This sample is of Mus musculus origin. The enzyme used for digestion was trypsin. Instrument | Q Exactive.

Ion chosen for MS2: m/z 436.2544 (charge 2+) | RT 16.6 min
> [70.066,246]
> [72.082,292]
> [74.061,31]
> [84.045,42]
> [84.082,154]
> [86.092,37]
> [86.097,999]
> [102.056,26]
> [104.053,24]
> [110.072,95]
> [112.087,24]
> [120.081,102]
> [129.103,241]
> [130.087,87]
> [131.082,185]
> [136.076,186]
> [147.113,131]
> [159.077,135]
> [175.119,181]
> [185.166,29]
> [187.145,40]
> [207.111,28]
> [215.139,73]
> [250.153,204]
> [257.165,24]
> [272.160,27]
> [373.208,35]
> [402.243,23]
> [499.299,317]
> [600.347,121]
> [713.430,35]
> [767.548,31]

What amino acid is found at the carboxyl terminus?
Arginine, R.

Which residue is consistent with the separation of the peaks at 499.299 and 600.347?
Between the peaks lies a gap of 101.048, matching threonine (T), for which the residue mass is 101.048.

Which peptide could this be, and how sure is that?
SAITPGGLR - 99%

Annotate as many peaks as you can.
70.066 → immonium P
74.061 → immonium T
86.097 → immonium L/I
112.087 → immonium R-NH3
131.082 → a2
159.077 → b2
175.119 → y1
187.145 → int(IT-CO)
215.139 → int(IT)
250.153 → y5++
272.160 → b3
373.208 → b4
402.243 → y4
499.299 → y5
600.347 → y6
713.430 → y7